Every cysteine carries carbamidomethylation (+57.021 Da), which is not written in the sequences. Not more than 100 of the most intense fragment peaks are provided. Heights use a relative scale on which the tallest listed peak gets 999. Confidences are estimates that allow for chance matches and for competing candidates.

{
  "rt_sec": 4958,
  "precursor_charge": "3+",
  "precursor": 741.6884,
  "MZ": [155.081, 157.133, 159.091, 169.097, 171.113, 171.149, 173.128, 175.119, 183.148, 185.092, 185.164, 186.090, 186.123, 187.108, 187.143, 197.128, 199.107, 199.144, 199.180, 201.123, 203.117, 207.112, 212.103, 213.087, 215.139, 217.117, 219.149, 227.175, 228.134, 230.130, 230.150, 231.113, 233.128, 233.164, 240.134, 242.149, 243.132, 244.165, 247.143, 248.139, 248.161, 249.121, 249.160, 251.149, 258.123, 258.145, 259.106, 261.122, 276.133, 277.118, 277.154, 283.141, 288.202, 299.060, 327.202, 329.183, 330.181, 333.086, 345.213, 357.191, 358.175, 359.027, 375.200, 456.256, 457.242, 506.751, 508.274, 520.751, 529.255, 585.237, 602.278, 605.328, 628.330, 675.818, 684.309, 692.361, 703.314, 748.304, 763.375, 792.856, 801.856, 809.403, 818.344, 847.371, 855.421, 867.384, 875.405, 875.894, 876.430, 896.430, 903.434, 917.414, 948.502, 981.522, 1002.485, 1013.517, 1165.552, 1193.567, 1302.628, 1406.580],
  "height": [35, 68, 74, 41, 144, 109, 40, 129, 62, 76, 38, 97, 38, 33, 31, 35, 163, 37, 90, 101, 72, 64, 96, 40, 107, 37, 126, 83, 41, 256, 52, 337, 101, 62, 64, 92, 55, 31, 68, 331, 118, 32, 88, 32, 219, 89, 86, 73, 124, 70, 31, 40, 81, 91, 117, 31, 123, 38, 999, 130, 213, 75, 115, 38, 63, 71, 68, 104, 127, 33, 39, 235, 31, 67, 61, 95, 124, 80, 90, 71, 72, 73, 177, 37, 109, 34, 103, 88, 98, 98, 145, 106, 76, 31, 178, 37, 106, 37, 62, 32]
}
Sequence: QFVVFEGNHYFYSPYPTK
Posterior probability: 99%
PTMs: none | Elemental formula: C109H143N23O28 | Monoisotopic mass: 2222.0473 Da | Precursor mass error: -1.8 ppm | Backbone bonds with an ion: 13 of 17 | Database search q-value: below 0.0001 | Source protein: Dolichyl-diphosphooligosaccharide--protein glycosyltransferase subunit 1 (RPN1, P04843) | Residues the ladder does not order: Q1-F2, E6-N8, T17-K18
Identified fragments: {"y3": 345.213, "a2": 248.139, "y5": 605.328, "b2-H2O": 258.123, "b3-NH3": 358.175, "y8": 1002.485, "int PT": 199.107, "b8-H2O": 903.434, "int PT-CO": 171.113, "b3-H2O": 357.191, "int FV-CO": 219.149, "b2": 276.133, "y2": 248.161, "y3-H2O": 327.202, "b3": 375.200, "y7": 855.421, "int VV-CO": 171.149, "y9": 1165.552, "b9-H2O++": 520.751, "y14++": 875.405, "int PY-CO": 233.128, "y6": 692.361, "b2-NH3": 259.106, "int SP": 185.092, "int PY": 261.122, "y13++": 801.856, "y13-H2O++": 792.856, "int FE": 277.118, "int FV": 247.143, "y4": 508.274, "b11-H2O++": 675.818, "b4-NH3": 457.242, "y10": 1302.628, "y2-H2O": 230.150, "b10-H2O++": 602.278, "b4-H2O": 456.256, "int VV": 199.144, "int FE-CO": 249.121}

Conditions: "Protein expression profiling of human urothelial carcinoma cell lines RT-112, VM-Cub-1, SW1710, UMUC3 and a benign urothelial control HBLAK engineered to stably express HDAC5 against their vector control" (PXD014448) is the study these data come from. This one is from Homo sapiens. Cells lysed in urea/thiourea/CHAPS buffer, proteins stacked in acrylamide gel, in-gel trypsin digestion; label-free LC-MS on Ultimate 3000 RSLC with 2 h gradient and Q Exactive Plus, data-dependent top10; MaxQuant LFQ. Recorded for this sample: strain: UM-UC-3; material: cultured cells; genotype: empty vector control; health: urothelial carcinoma; medium: DMEM GlutaMAX with 10% fetal calf serum. Digested with trypsin. Frag. method: HCD.